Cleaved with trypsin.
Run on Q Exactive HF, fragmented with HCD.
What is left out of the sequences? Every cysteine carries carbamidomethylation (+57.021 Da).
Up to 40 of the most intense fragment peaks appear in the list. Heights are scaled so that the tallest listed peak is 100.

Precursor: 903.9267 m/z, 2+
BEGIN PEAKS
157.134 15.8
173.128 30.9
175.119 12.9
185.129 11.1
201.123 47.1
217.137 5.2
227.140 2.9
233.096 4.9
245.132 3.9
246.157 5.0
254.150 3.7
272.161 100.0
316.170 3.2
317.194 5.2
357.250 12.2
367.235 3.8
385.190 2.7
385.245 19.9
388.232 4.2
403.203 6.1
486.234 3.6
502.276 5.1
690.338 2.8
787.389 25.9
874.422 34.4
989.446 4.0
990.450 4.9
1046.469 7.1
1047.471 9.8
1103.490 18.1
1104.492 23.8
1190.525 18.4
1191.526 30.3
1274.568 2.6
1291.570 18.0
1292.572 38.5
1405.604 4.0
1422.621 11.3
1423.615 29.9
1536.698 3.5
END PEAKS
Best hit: SIAIMTSGGDSPGMNAAAR, confident, 99%
Error: -0.6 ppm
Explained intensity: 78%
Order not shown by the fragments: S1-I2, G13-M14
Interpreted peaks: 157.134 [internal-IA-CO], 173.128 [a2], 175.119 [y1], 185.129 [internal-IA], 201.123 [b2], 217.137 [internal-IM-CO], 233.096 [internal-MT], 245.132 [internal-IM], 246.157 [y2], 254.150 [b3-H2O], 272.161 [b3], 316.170 [internal-AIM], 317.194 [y3], 357.250 [a4], 367.235 [b4-H2O], 385.245 [b4], 388.232 [y4], 502.276 [y5], 690.338 [y7], 787.389 [y8], 874.422 [y9], 989.446 [y10], 990.450 [y10 isotope], 1046.469 [y11], 1103.490 [y12], 1104.492 [y12 isotope], 1190.525 [y13], 1291.570 [y14], 1422.621 [y15]